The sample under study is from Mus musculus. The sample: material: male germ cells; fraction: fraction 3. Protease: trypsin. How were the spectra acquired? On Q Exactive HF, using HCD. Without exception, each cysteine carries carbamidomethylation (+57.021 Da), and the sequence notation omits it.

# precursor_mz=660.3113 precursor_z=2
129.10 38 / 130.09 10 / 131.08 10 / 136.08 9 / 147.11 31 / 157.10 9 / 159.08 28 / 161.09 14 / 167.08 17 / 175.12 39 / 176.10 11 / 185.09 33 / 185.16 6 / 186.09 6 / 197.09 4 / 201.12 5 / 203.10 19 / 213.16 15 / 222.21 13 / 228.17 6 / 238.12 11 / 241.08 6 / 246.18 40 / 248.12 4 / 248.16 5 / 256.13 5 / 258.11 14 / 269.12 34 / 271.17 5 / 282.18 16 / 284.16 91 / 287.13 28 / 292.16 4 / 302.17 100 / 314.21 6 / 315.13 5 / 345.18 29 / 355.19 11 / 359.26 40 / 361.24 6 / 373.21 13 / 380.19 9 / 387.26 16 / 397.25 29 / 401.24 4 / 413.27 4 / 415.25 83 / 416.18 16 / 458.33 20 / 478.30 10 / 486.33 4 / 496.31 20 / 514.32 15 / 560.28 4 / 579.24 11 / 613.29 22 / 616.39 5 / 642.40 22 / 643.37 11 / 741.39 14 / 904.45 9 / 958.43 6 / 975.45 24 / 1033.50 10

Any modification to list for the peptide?
The answer is no.

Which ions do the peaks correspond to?
y2 (161.09) | y3 (248.12) | y4 (345.18) | y7 (613.29) | y8 (741.39) | y9 (904.45) | y10 (1033.50) | b2 (159.08) | b3 (287.13) | b4 (416.18) | b5 (579.24) | b9 (975.45) | b3-H2O (269.12) | b9-NH3 (958.43) | a2 (131.08) | internal PSA-H2O (238.12) | internal PSA (256.13) | internal GQE (315.13) | Y immonium (136.08)

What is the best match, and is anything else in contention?
TGQEYKPGNPSAA
Confidence in the match: 99%